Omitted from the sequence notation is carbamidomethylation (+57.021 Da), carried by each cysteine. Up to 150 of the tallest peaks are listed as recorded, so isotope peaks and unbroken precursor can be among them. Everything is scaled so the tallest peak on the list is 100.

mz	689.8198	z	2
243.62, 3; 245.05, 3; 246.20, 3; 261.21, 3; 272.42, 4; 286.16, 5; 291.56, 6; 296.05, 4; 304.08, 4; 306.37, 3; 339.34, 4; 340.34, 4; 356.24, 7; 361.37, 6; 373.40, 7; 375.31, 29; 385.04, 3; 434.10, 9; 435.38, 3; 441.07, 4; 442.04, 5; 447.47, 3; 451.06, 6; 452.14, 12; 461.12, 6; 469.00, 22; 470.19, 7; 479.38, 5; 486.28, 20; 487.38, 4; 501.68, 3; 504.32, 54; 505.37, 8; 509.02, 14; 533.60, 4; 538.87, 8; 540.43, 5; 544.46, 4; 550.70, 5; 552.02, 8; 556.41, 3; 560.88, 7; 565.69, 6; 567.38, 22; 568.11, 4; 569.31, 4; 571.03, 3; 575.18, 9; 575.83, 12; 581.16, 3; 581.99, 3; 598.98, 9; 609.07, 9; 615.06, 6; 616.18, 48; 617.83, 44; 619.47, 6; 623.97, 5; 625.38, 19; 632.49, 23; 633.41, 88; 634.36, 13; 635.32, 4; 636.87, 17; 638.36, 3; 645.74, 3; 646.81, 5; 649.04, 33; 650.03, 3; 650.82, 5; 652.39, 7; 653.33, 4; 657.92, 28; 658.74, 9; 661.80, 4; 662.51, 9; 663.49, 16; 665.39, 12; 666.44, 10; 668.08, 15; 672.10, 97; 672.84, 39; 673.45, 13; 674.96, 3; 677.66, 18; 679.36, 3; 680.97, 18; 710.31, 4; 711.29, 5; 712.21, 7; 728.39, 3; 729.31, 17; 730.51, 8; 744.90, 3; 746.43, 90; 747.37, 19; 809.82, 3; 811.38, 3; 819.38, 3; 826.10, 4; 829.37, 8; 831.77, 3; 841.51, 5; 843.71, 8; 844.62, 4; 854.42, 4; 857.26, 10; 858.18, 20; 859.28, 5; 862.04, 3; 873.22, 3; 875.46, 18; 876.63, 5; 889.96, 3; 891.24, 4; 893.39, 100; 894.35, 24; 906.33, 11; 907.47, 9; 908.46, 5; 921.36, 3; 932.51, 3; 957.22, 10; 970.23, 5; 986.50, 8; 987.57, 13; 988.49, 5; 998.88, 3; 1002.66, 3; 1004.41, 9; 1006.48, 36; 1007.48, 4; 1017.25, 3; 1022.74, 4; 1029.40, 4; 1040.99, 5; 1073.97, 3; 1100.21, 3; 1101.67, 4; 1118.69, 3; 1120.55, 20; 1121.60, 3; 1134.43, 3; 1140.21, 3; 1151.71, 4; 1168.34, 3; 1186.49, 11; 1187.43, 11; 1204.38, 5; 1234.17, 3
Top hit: GSNNLM(ox)LEEAER
Match probability: 99%
Other possibilities: none close
Theoretical neutral mass: 1377.6194 Da; Error: +4.1 ppm; Matched intensity: 38%; Source protein: T-complex protein 1 subunit delta (Tb10.70.7050, Q38CD4); Species: Trypanosoma brucei; Measured neutral mass: 1377.625 Da; Stretches of unproven order: G1-S2, L7-E8, A10-R12
Labelled peaks: 356.24 is b4-NH3; 375.31 is y3; 486.28 is b5; 487.38 is b5 isotope; 504.32 is y4; 505.37 is y4 isotope; 617.83 is y10++; 633.41 is y5 or b6; 680.97 is precursor-H2O++; 729.31 is b7-NH3 or y6-NH3; 746.43 is y6; 747.37 is y6 isotope; 875.46 is b8; 876.63 is b8 isotope; 893.39 is y7; 894.35 is y7 isotope; 986.50 is b9-H2O; 1004.41 is b9; 1006.48 is y8; 1007.48 is y8 isotope; 1120.55 is y9; 1121.60 is y9 isotope; 1186.49 is b11-H2O

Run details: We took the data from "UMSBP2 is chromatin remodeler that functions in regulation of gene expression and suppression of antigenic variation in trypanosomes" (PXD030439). organism=Trypanosoma brucei. Sample details: material: cell lysate; treatment: affinity pull-down with TbUMSBP2 bait; extract: high-salt eluate, SDS-PAGE gel band, tryptic digest. The sample was digested using trypsin. Spectra were recorded on LTQ Orbitrap using CID fragmentation. The fragment scans are low resolution (about ±0.5 m/z).